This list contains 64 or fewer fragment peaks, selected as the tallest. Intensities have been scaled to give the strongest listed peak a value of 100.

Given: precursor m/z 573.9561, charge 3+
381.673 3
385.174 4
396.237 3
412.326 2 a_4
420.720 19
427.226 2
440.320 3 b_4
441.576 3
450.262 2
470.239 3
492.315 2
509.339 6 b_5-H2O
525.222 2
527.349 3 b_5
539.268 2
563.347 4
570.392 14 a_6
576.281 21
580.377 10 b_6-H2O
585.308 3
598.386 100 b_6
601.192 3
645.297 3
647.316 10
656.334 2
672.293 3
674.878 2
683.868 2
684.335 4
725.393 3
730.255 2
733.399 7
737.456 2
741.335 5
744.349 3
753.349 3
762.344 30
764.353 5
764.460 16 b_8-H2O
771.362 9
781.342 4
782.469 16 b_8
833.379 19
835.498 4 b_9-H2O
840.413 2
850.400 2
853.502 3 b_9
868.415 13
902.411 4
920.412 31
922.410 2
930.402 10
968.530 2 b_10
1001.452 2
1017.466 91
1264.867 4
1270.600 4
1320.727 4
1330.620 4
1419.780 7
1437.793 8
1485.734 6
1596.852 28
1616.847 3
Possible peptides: {"KVVISAPSADAPMFVMG": "90%"}
Mods: none
Calculated monoisotopic mass: 1718.8735 Da
Precursor mass error: -15.7 ppm
Intensity explained: 30%
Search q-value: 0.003
Protein match: Glyceraldehyde-3-phosphate dehydrogenase (PDIGIT_LOCUS4176, A0A9W4U990)
Location: 117-133
Neutral mass: 1718.846 Da

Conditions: The sample was prepared from Periconia digitata. The proteins were cleaved with trypsin. The instrument used was timsTOF Pro.